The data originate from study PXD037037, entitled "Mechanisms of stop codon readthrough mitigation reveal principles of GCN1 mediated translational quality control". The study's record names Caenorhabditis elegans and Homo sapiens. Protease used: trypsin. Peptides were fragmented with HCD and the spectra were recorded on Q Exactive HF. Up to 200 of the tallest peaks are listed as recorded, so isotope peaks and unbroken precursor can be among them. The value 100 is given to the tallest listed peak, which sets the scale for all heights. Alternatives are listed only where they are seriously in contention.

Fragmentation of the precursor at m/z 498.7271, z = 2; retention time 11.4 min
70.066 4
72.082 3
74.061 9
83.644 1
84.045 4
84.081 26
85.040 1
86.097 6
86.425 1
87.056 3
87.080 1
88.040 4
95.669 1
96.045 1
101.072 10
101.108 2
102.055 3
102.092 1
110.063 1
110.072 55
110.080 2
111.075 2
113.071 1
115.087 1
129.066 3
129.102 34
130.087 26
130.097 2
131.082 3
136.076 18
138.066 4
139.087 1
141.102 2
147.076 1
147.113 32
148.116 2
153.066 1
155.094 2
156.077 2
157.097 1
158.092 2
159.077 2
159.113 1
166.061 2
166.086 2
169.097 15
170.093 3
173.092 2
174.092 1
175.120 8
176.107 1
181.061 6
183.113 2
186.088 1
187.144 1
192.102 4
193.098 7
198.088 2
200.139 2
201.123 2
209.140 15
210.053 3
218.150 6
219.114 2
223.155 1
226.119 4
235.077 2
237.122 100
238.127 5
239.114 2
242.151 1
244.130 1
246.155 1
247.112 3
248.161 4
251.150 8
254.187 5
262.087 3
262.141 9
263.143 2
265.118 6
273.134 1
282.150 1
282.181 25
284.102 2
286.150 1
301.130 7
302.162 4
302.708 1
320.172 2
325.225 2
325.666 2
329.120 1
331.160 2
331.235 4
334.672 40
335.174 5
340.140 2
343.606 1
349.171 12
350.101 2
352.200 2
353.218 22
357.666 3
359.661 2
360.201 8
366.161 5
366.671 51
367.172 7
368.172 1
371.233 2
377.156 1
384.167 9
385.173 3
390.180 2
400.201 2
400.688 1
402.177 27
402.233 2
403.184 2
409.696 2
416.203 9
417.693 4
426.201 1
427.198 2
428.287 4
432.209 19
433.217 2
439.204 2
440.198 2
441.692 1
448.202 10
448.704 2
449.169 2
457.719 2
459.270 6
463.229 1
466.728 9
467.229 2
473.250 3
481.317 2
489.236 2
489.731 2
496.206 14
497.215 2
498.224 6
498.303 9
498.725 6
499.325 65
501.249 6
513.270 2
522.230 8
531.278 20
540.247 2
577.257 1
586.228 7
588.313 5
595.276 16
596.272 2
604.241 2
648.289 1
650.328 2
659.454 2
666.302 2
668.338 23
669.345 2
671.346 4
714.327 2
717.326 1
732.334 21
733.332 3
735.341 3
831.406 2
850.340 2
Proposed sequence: TYHVM[+15.9949]SDK
Confidence: 0.99
Mods: oxidation on M5
Calculated mass: 995.4382 Da
Explained intensity: 60%
Backbone bonds with an ion: 7 of 7
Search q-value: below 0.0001
Measured neutral mass: 995.440 Da
Marked peaks: 72.082 = immonium V | 74.061 = a1 | 84.081 = immonium K-NH3 | 88.040 = immonium D | 101.108 = immonium K | 110.072 = immonium H | 111.075 = immonium H iso1 | 129.102 = y1-H2O | 130.087 = y1-NH3 | 136.076 = immonium Y | 147.113 = y1 | 148.116 = y1 iso1 | 235.077 = internal M[+15.9949]S | 237.122 = a2 | 238.127 = a2 iso1 | 244.130 = y2-H2O | 247.112 = internal VM[+15.9949] | 262.141 = y2 | 263.143 = y2 iso1 | 265.118 = b2 | 273.134 = internal YH-CO | 301.130 = internal YH | 331.160 = y3-H2O | 334.672 = y6-CH4SO++ | 335.174 = y6-CH4SO++ iso1 | 349.171 = y3 | 350.101 = internal M[+15.9949]SD | 357.666 = y6-H2O++ | 366.671 = y6++ | 367.172 = y6++ iso1 | 384.167 = b3-H2O | 385.173 = b3-H2O iso1 | 400.201 = internal YHV | 402.177 = b3 | 403.184 = b3 iso1 | 416.203 = y7-CH4SO++ | 432.209 = y4-CH4SO | 448.202 = y7++ | 448.704 = y7++ iso1 | 449.169 = internal VM[+15.9949]SD | 466.728 = parent-CH4SO++ | 467.229 = parent-CH4SO++ iso1 | 473.250 = a4 | 496.206 = y4 | 498.725 = parent++ | 501.249 = b4 | 531.278 = y5-CH4SO | 595.276 = y5 | 668.338 = y6-CH4SO | 669.345 = y6-CH4SO iso1 | 714.327 = y6-H2O | 732.334 = y6 | 733.332 = y6 iso1 | 850.340 = b7